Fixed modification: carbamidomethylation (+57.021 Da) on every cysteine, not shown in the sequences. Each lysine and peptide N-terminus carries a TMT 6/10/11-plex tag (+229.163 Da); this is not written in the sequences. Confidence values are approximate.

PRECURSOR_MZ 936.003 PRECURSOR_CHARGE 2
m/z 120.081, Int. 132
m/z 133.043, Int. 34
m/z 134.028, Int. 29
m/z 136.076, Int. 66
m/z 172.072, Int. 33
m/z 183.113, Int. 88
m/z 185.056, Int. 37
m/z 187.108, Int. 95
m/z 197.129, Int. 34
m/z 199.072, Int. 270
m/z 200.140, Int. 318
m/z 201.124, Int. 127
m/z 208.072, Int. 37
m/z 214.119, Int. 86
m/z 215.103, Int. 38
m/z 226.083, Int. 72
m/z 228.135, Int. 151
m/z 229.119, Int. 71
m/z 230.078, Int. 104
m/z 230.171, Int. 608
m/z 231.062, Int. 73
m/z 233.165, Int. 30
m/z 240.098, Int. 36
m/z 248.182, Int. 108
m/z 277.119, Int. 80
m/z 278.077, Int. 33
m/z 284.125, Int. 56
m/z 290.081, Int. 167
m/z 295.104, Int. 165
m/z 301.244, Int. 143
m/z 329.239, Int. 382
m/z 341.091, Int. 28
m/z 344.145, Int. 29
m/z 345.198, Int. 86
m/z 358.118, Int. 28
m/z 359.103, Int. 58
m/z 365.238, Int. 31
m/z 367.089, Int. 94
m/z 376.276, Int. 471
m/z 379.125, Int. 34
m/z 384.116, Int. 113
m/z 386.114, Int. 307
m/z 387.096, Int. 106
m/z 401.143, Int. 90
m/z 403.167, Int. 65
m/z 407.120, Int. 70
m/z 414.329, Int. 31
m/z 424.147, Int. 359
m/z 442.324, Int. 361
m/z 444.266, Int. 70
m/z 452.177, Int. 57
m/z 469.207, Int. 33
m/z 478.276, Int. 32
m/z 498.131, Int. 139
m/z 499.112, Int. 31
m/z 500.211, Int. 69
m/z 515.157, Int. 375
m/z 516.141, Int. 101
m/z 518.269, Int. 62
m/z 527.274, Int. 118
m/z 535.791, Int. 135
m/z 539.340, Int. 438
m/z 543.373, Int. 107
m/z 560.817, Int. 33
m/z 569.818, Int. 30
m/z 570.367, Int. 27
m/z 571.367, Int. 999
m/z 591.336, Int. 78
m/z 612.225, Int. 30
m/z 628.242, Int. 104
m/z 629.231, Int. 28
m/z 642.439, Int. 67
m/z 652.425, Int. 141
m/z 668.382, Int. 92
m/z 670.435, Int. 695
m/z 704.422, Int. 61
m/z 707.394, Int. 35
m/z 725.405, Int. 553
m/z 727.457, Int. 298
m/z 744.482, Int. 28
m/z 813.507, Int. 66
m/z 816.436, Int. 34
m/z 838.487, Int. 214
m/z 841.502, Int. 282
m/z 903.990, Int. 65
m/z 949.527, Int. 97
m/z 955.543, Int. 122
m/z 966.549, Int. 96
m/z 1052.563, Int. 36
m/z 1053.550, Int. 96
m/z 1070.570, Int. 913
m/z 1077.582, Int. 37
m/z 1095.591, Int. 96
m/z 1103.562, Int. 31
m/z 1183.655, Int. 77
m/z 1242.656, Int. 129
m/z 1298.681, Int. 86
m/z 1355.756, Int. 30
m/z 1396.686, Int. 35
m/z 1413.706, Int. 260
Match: VIEVGNNDIDDVNII (firm)
Modified residues: only the fixed ones; Chemical formula: C78[13C]4H136N19[15N]O29; Matched intensity: 43%; Bonds covered: 11 of 14; Precursor neutral mass: 1869.991 Da; Termini: one end was not made by the enzyme
Annotation:
* 230.171 = intact tag
* 301.244 = a1+
* 329.239 = b1+
* 344.145 = internal DID
* 401.143 = internal GNND
* 414.329 = a2+
* 442.324 = b2+
* 543.373 = a3+
* 571.367 = b3+
* 642.439 = a4+
* 652.425 = b4-H2O+
* 670.435 = b4+
* 727.457 = b5+
* 813.507 = a6+
* 841.502 = b6+
* 955.543 = b7+
* 1052.563 = b8-H2O+
* 1053.550 = b8-NH3+
* 1070.570 = b8+
* 1183.655 = b9+
* 1298.681 = b10+
* 1396.686 = b11-NH3+
* 1413.706 = b11+

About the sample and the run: Biological source: Homo sapiens. Cryo-pulverized tissue lysed in 8 M urea, reduced, alkylated, LysC/trypsin digested, TMT 10-plex labelled, high-pH reversed-phase fractionated (24 fractions), nanoLC C18 50 cm, 180 min gradient, Q Exactive DDA HCD. Peptides were generated by digestion with trypsin. Fragmentation by HCD; spectra measured on Q Exactive.